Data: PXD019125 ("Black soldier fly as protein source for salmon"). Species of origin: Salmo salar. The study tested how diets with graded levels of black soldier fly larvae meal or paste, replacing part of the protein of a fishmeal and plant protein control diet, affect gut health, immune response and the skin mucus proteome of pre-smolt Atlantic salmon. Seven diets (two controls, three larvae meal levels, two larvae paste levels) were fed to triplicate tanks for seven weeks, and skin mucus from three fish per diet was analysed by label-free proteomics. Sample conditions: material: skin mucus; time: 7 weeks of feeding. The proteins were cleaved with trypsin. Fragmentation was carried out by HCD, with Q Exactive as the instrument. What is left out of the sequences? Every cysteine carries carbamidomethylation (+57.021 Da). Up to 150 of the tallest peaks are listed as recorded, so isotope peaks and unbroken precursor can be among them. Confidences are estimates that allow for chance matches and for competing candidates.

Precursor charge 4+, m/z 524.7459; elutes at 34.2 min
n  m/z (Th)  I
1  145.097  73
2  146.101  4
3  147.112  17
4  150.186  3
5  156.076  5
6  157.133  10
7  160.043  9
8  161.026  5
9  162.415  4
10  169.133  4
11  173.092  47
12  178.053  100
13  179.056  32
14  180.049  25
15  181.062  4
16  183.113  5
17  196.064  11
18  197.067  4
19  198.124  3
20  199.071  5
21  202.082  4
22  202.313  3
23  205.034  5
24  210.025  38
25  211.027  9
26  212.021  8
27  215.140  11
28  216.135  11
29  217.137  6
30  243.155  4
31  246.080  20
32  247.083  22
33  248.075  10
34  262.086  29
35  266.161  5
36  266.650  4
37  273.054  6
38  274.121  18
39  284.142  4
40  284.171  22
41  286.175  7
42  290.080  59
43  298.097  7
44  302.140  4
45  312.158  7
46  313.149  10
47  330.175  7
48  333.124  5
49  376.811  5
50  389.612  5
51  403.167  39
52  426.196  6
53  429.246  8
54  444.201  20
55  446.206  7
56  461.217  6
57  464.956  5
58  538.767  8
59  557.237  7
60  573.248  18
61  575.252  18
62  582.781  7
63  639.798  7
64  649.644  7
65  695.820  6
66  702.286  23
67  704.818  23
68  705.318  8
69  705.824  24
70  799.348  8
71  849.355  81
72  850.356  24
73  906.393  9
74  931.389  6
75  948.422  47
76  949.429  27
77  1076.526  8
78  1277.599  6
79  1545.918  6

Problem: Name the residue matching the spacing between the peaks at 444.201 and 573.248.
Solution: Gap of 129.047 observed, consistent with residue mass 129.043 for glutamate (E).

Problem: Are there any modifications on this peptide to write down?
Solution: No, none.

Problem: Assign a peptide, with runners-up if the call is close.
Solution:
1. TAICEIMNSKVFEECHK [very high, 99%]

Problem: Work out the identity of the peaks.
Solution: a2 145.097 | a2 isotope 146.101 | y1 147.112 | b2 173.092 | SK-H2O internal 198.124 | NS internal 202.082 | SK internal 216.135 | CE-CO internal 262.086 | y2-H2O 266.161 | IC internal 274.121 | y2 284.171 | b3 286.175 | CE internal 290.080 | CH internal 298.097 | NSK internal 330.175 | MNS internal 333.124 | ICE internal 403.167 | NSKV internal 429.246 | y3 444.201 | b4 446.206 | MNSK internal 461.217 | y8 2+ 538.767 | b5-H2O 557.237 | y4 573.248 | b5 575.252 | y11-H2O 2+ 695.820 | y5 702.286 | y11 2+ 704.818 | y11 2+ isotope 705.318 | y6 849.355 | y6 isotope 850.356 | y7-NH3 931.389 | y7 948.422 | y7 isotope 949.429 | y8 1076.526 | y10 1277.599

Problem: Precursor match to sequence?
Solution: The calculated value is m/z 524.7457, and the resulting error is +0.4 ppm.